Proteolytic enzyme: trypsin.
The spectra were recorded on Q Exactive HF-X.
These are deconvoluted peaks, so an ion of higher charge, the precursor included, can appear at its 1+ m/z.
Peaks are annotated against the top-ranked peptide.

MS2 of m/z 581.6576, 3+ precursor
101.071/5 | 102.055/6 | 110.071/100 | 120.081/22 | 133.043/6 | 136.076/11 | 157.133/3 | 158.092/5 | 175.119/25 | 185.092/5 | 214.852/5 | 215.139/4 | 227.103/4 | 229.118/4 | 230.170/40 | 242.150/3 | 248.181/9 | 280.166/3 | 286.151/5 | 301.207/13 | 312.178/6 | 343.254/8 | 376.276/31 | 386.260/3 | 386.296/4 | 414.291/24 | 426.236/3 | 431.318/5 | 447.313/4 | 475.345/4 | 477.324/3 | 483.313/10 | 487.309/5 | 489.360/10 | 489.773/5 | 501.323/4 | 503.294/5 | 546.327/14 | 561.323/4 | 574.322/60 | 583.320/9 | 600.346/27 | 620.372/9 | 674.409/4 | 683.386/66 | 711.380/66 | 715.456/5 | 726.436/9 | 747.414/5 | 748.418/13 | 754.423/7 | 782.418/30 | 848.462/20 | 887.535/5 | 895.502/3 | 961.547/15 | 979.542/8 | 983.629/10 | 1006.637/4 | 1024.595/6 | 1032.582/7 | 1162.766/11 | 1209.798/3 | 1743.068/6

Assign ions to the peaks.
175.12 is y1 +R, 503.29 is y4 +SLQ, 600.35 is y5 +P, 747.41 is y6 +F, 848.46 is y7 +T, 961.55 is y8 +L, 1032.58 is y9 +A, 301.21 is b1 +[+229.1629]-A, 414.29 is b2 +L, 574.32 is b3 +C[+57.0215], 711.38 is b4 +H, 782.42 is b5 +A, 895.50 is b6 +L, 158.09 is y1-NH3, 286.15 is y2-NH3, 583.32 is y5-NH3, 489.77 is b7-H2O^2, 386.30 is a2, 546.33 is a3, 683.39 is a4, 754.42 is a5, 185.09 is int. PS, 215.14 is int. LT, 242.15 is int. LQ, 426.24 is int. PSLQ, 101.07 is imm(Q), 110.07 is imm(H), 120.08 is imm(F), 133.04 is imm(C(cam)), 230.17 is cleaved tag

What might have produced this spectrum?
[+229.1629]-ALC[+57.0215]HALTFPSLQR
Estimated confidence: confident